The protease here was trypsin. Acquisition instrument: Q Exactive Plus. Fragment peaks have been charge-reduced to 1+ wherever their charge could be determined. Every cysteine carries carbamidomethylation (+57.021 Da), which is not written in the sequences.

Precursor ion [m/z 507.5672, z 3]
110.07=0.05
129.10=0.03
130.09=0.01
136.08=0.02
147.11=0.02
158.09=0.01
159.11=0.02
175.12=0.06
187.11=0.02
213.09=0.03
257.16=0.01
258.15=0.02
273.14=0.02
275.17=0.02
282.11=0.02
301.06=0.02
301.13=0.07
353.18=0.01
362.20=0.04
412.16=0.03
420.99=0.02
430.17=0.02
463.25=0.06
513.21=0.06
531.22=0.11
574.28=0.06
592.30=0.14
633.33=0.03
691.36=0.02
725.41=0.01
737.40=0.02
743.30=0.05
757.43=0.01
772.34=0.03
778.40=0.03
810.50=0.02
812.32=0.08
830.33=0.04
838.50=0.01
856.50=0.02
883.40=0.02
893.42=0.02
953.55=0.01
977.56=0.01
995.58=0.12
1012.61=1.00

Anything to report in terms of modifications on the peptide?
No.

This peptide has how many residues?
Residue count: 13.

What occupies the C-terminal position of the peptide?
Lysine, K.

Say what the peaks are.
[(110.07, "imm H"), (129.10, "y1-H2O+"), (130.09, "y1-NH3+"), (136.08, "imm Y"), (147.11, "y1+"), (257.16, "y2-H2O+"), (258.15, "y2-NH3+"), (273.14, "a2+"), (275.17, "y2+"), (301.13, "b2+"), (362.20, "y3+"), (412.16, "b3-H2O+"), (430.17, "b3+"), (463.25, "y4+"), (513.21, "b4-H2O+"), (531.22, "b4+"), (574.28, "y5-H2O+"), (592.30, "y5+"), (691.36, "y6+"), (743.30, "b6+"), (778.40, "y7+"), (812.32, "b7-H2O+"), (830.33, "b7+"), (893.42, "y8+")]

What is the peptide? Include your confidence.
HYETPDSVETSQK [0.99]

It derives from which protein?
Inositol-1-monophosphatase (suhB, A0A377LXC0), residues 26 to 38 (not unique: other genes encoding it, 3).

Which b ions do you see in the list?
b2, b3, b4, b6 and b7.

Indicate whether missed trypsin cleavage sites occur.
Zero.

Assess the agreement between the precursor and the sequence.
The deviation from the calculated m/z of 507.5670 is +0.5 ppm.